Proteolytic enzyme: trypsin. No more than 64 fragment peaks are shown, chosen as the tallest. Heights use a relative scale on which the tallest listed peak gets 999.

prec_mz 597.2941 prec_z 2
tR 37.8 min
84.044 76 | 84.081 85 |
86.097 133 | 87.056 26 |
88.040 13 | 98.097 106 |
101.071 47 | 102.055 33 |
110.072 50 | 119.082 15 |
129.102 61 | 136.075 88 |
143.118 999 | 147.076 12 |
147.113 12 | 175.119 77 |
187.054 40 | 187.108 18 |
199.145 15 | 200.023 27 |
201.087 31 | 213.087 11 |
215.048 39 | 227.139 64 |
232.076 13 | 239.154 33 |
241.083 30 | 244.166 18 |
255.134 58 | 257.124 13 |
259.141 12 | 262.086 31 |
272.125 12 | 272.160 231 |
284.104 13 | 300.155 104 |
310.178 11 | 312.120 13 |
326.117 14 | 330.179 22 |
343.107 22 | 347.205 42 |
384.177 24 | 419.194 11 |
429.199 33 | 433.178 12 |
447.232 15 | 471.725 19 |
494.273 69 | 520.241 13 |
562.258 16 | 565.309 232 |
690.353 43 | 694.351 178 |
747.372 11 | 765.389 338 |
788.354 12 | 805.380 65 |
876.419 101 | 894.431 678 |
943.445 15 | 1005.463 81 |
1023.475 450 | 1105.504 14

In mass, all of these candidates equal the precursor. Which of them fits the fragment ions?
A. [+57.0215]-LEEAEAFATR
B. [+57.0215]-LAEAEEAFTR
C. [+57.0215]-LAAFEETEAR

[+57.0215]-LEEAEAFATR, listed as A. The matched b and y ions number 10 for A, 3 for B and 2 for C.

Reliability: strong, 85%
Peak annotations: 84.04 imm. E-18 | 86.10 imm. L/I | 102.06 imm. E | 143.12 a(1) | 175.12 y(1) | 201.09 internal EA | 259.14 y(2)-17 | 272.13 internal AEA | 272.16 a(2) | 300.16 b(2) | 330.18 y(3)-17 | 347.21 y(3) | 419.19 internal AEAF | 429.20 b(3) | 494.27 y(4) | 565.31 y(5) | 694.35 y(6) | 747.37 y(7)-18 | 765.39 y(7) | 876.42 y(8)-18 | 894.43 y(8) | 1005.46 y(9)-18 | 1023.48 y(9)